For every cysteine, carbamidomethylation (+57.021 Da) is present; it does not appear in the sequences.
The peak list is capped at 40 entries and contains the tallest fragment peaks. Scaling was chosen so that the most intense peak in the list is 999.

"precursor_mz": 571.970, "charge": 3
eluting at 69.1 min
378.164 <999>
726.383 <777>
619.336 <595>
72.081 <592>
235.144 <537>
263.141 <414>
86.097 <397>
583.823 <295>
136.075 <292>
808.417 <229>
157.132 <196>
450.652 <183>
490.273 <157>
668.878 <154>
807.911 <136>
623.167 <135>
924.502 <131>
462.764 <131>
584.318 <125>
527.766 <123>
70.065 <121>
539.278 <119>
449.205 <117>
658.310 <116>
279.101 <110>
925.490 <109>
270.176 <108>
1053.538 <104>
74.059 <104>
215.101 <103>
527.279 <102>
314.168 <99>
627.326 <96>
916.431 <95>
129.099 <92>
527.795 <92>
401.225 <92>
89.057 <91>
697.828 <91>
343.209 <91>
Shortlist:
- VYDVAIESPLHFAPR (0.99)
Modifications: none | Calculated monoisotopic mass: 1712.8886 Da | Matched intensity: 77%
Fragment matches: 70.065 -> Imm-P | 72.081 -> Imm-V | 86.097 -> Imm-L/I | 136.075 -> Imm-Y | 215.101 -> int DV | 235.144 -> a(2)+ | 263.141 -> b(2)+ | 314.168 -> y(5)++ | 343.209 -> y(3)+ | 378.164 -> b(3)+ | 449.205 -> int YDVA | 462.764 -> y(8)++ | 490.273 -> y(4)+ | 527.279 -> y(9)++ | 583.823 -> y(10)++ | 619.336 -> y(11)++ | 627.326 -> y(5)+ | 668.878 -> y(12)++ | 726.383 -> y(13)++ | 807.911 -> y(14)++ | 808.417 -> y(14)++ iso1 | 924.502 -> y(8)+ | 1053.538 -> y(9)+

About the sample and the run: Organism: Morus alba. Experimental condition: material: suspension culture cells; extract: total protein, phenol extraction, tryptic digest; time: 72 h. Protease: trypsin. How were the spectra acquired? On 6550 iFunnel Q-TOF LC/MS, using CID.